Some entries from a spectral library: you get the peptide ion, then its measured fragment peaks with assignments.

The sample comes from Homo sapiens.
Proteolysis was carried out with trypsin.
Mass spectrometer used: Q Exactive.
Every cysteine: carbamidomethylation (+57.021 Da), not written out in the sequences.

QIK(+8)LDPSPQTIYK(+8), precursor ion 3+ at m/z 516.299
110.071 16.8
115.021 6.9
115.086 23.7
116.071 18.2
120.081 22.4
129.066 9.2
129.102 20.5
130.086 11.0
132.044 7.1
133.086 16.1
134.994 8.4
136.076 38.4 "imm Y"
137.104 27.0
137.116 100.0 "y1-H2O"
143.118 6.4
155.127 45.4 "y1"
157.097 17.6
157.134 25.9
160.043 20.6
167.082 8.9
175.120 11.5
176.020 15.5
178.053 62.9
179.128 6.9
185.092 15.5
185.128 31.5
185.165 8.4
187.144 25.9
196.145 27.2
197.128 24.8
198.124 11.4
201.124 16.1
205.120 6.9
210.026 25.6
212.041 10.0
212.103 9.4
213.088 8.1
214.036 6.1
214.155 22.8 "a2"
215.139 19.5
223.156 12.0
224.141 13.6 "b2-H2O"
225.102 23.2
225.122 6.6 "b2-NH3"
226.119 43.8
228.164 8.5
229.118 6.5
230.114 6.8
232.193 6.6
238.108 9.4
249.162 8.4
251.151 8.7
268.212 12.2
269.129 6.8
271.680 7.6
282.180 7.3
283.140 9.4
288.203 80.0
294.684 10.2 "b5-H2O^2"
298.214 7.6
300.180 9.2 "y2-H2O"
309.156 18.7 "internal PQT-H2O"
318.190 34.9 "y2"
327.166 31.9 "internal PQT"
343.209 19.8 "b6-H2O^2"
350.736 7.6
357.177 7.2
361.236 7.3 "b3-NH3"
362.195 7.4
364.219 12.0
373.223 8.0
379.220 40.0 "y6^2"
386.726 10.8 "b7-H2O^2"
394.243 8.5
396.227 7.1
422.240 16.4
430.231 9.8
431.271 11.0 "y3"
440.252 14.7 "internal PQTI"
462.281 8.7 "internal K(+8)LDP"
474.320 18.9 "b4-NH3"
487.250 60.4
504.289 8.7
532.322 24.2 "y4"
585.304 7.8
586.323 32.4
588.358 26.3 "b5-H2O"
589.341 48.9 "b5-NH3"
606.373 10.4 "b5"
631.354 10.5
638.291 24.2
660.376 19.9 "y5"
669.385 8.1
675.392 9.7
699.409 9.0
751.376 33.5
757.432 65.3 "y6"
773.449 9.4
850.438 24.3
1158.554 8.4
Estimated probability: 99%

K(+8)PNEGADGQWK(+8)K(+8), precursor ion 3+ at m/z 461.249
101.071 17.3 "imm Q"
102.055 11.0 "imm E"
110.072 11.7
124.742 7.0
129.066 8.6
137.105 13.7
137.117 83.2 "y1-H2O"
155.127 19.9 "y1"
159.092 23.3 "imm W"
167.056 17.9
170.061 9.9
184.110 7.8
184.377 8.1
185.129 7.7
205.350 6.4
212.103 20.7
225.044 7.0
234.170 10.7 "b2"
244.093 9.2 "internal GAD"
275.024 9.4
291.236 19.5 "y2"
294.677 12.9 "y4-NH3^2"
301.115 12.5 "internal NEG"
306.171 12.4
323.197 16.2
331.705 12.7 "y5^2"
341.146 14.1 "internal PNE"
359.029 100.0
360.503 8.0
399.379 8.2
429.089 18.9
450.773 7.8
477.316 21.0 "y3"
534.275 19.1 "b5"
575.289 8.1
623.316 12.3 "y11^2"
662.398 13.2 "y5"
1293.130 8.4
1421.441 9.3
Estimated probability: 99%

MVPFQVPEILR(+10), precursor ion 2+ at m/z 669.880
101.071 20.8 "imm Q"
102.055 11.3 "imm E"
109.288 8.5
120.081 34.7 "imm F"
136.076 19.9
158.100 22.7
163.290 10.1
175.119 11.6
184.034 9.9
185.127 12.5 "y1"
203.102 26.8
203.121 51.3 "a2"
210.026 14.2
217.133 60.1 "internal PF-CO"
231.097 20.6
237.847 9.5
245.128 28.6 "internal PF"
247.813 12.2
249.160 10.7
276.134 11.7 "internal FQ"
299.405 9.1
340.019 10.1
346.124 17.7
373.188 44.5 "internal PFQ"
555.122 10.3
637.387 100.0 "y5"
736.459 39.5 "y6"
864.514 41.1 "y7"
874.751 11.3
890.436 11.3
1011.571 29.1 "y8"
1108.622 20.1 "y9"
1109.638 15.5
Estimated probability: 99%

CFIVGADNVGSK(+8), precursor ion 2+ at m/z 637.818
88.022 1.1
90.095 3.3
92.017 3.2
101.071 1.2 "internal GA-CO"
102.055 1.2
103.021 1.4
110.071 2.7
115.021 1.2
116.017 2.0
120.081 8.6 "imm F"
129.066 1.1 "internal GA"
129.102 2.7
130.086 1.1
133.043 15.5 "a1"
136.075 1.3
137.104 2.0
137.117 4.8 "y1-H2O"
147.113 1.6
155.127 2.7 "y1"
160.043 6.4
161.038 4.0
166.999 6.6
169.015 1.1
172.076 2.7
176.020 1.8
178.053 8.5
185.165 2.9
189.102 8.0
202.054 2.3
210.025 3.9
214.119 2.3 "internal NV"
217.098 11.4
218.062 1.4
230.078 2.2 "internal DN"
233.165 2.0
235.090 6.7
235.701 1.1
242.159 3.0 "y2"
251.148 1.0
262.057 1.3
262.101 2.6
263.086 11.3
276.019 3.3
280.112 100.0 "a2"
281.168 1.1 "y3-H2O"
290.095 3.4 "b2-H2O"
291.079 1.7
299.150 1.8
299.181 13.5 "y3"
301.185 1.5
304.043 1.1
308.107 58.7 "b2"
318.030 1.8
319.550 1.1
343.163 1.6 "internal VGAD"
358.134 2.1 "internal GADN"
393.195 5.0 "a3"
398.249 7.4 "y4"
403.181 2.7 "b3-H2O"
404.162 1.6
412.183 3.3
421.191 25.0 "b3"
429.211 1.6
440.179 3.4
457.204 5.4
495.264 1.4 "y5-NH3"
512.294 7.7 "y5"
539.244 1.8
556.270 2.3
627.320 3.1 "y6"
698.355 3.7 "y7"
737.363 1.8 "y8-H2O"
740.997 1.2
753.379 1.3
755.378 28.7 "y8"
836.435 1.8 "y9-H2O"
853.445 1.3
854.445 16.6 "y9"
967.375 1.0
967.535 9.0 "y10"
Estimated probability: 99%